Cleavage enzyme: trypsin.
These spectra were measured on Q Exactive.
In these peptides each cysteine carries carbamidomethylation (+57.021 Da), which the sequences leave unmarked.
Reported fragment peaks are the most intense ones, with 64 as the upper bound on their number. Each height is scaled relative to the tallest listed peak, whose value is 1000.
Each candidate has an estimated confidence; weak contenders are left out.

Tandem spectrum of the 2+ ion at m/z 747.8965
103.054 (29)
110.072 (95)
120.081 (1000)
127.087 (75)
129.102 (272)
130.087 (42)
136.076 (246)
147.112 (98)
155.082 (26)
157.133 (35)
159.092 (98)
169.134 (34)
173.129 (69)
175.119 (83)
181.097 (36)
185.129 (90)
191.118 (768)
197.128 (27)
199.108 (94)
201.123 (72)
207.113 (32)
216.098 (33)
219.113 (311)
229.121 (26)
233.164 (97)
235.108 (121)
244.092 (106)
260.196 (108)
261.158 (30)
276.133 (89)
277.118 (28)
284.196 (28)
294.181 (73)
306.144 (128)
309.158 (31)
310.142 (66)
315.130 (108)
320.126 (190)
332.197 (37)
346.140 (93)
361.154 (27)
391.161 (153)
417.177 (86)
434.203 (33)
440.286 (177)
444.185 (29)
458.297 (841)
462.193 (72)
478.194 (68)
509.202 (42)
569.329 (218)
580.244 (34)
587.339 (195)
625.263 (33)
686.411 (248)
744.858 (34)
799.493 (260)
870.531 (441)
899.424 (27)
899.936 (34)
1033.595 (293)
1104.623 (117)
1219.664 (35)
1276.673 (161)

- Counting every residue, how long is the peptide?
  14 residues in total.

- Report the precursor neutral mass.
  The neutral mass is 1493.778 Da, from (m/z − 1.00728) × 2.

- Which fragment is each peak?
  y1 147.112
y2 260.196
y4 458.297
y5 587.339
y6 686.411
y7 799.493
y8 870.531
y9 1033.595
y10 1104.623
y11 1219.664
y12 1276.673
b2 219.113
b3 276.133
b4 391.161
b5 462.193
b6 625.263
y1-H2O 129.102
y1-NH3 130.087
y4-H2O 440.286
y5-H2O 569.329
b5-H2O 444.185
a2 191.118
a5 434.203
internal AL-CO 157.133
internal PT-H2O 181.097
internal AL 185.129
internal PT 199.108
internal AY-CO 207.113
internal AY 235.108
internal GDA 244.092
internal ALV 284.196
internal AYA 306.144
internal FGD 320.126
immonium F 120.081
immonium Y 136.076

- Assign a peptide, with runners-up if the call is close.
  AFGDAYALVEPTLK - firm, 99%